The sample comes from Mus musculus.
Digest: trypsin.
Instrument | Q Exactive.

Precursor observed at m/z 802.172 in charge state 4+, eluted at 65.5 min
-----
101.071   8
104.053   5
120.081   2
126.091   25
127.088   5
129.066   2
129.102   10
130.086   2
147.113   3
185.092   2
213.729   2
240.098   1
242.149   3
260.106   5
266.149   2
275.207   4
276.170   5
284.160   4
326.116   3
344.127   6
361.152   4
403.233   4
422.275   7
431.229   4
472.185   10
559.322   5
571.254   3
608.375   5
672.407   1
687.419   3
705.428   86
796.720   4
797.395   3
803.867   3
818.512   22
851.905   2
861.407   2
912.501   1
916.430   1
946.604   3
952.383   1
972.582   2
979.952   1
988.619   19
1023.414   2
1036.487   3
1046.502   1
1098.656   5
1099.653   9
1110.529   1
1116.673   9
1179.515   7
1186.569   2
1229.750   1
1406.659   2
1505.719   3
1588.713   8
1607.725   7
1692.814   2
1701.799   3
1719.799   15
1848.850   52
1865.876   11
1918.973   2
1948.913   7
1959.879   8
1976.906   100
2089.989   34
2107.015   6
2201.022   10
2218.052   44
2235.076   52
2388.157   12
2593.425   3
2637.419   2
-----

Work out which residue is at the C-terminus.
Lysine [K].

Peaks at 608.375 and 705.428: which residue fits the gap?
The separation is 97.053, consistent with proline (P) at residue mass 97.053.

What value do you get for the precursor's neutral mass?
3204.659 Da [(m/z − 1.00728) × 4].

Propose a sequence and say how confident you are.
[Gln->pyro-Glu]-QTMQVDEHARPQTTLEQLQK[Acetyl]LPSVFKK (confident)

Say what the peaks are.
[(147.11, "y1"), (275.21, "y2"), (422.28, "y3"), (608.38, "y5"), (705.43, "y6"), (818.51, "y7"), (988.62, "y8"), (1116.67, "y9"), (1229.75, "y10"), (344.13, "b3"), (472.19, "b4"), (571.25, "b5"), (952.38, "b8"), (1023.41, "b9"), (1179.52, "b10"), (803.87, "b14++"), (1719.80, "b15"), (1848.85, "b16"), (1976.91, "b17"), (2089.99, "b18"), (2218.05, "b19"), (2388.16, "b20"), (796.72, "b20+++"), (129.10, "y1-H2O"), (130.09, "y1-NH3"), (687.42, "y6-H2O"), (1098.66, "y9-H2O"), (1099.65, "y9-NH3"), (326.12, "b3-H2O"), (1588.71, "b14-H2O"), (1701.80, "b15-H2O"), (1959.88, "b17-NH3"), (979.95, "b17-H2O++"), (1036.49, "b18-H2O++"), (2201.02, "b19-NH3"), (185.09, "a2"), (1948.91, "a17"), (242.15, "internal-QL"), (260.11, "internal-MQ"), (266.15, "internal-PSV-H2O"), (276.17, "internal-FK"), (284.16, "internal-PSV"), (361.15, "internal-TMQ"), (431.23, "internal-PSVF"), (559.32, "internal-PSVFK"), (101.07, "imm. Q"), (104.05, "imm. M"), (120.08, "imm. F"), (126.09, "imm. K(ac)-NH3")]

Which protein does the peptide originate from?
3-ketoacyl-CoA thiolase, mitochondrial (Acaa2, Q8BWT1), residues 215 to 241.